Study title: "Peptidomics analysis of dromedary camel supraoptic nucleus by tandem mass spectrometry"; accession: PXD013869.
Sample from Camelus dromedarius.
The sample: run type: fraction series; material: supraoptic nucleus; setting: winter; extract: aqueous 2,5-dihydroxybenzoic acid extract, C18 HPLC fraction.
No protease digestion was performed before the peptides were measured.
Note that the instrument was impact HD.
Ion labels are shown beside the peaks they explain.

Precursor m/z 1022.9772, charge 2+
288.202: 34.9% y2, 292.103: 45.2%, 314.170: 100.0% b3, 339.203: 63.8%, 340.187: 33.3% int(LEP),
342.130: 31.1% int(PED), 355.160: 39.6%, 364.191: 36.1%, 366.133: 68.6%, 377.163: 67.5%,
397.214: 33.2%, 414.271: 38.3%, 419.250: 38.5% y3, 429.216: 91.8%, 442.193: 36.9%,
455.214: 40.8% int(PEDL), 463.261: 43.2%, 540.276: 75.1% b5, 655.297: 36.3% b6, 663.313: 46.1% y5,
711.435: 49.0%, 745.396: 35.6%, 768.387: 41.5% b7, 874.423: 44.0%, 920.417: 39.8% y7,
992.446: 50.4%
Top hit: ALEPEDLSQAAEQDEMRL
Posterior probability: 0.90
Calculated monoisotopic mass: 2043.9419 Da | Precursor error: -1.0 ppm | Share of listed intensity explained: 41% | Cleavages seen: 8 of 17 | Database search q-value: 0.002 | Protein's organism: Camelus dromedarius | Measured neutral mass: 2043.940 Da | Residues the ladder does not order: A1-E3, P4-E5, S8-A11, E12-Q13, D14-E15, R17-L18